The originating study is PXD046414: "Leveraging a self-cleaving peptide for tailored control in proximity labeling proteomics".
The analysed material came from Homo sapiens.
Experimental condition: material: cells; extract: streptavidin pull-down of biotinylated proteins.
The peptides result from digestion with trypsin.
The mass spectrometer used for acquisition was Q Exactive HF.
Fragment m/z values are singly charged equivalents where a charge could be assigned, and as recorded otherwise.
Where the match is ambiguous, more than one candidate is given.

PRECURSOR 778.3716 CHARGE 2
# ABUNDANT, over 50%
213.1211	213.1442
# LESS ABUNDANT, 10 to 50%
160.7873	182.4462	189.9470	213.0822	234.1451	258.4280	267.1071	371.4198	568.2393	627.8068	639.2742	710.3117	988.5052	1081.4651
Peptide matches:
* TAEHEAAQQDLQSK (90%)
Error: +0.8 ppm | Protein: Kinectin (KTN1, Q86UP2) | Protein positions: 508-521 | Protein's organism: Homo sapiens | Observed mass: 1554.729 Da
Ions assigned:
  234.1451 y2
  568.2393 b5
  627.8068 y11^2
  639.2742 b6
  710.3117 b7
  988.5052 y9
  1081.4651 b10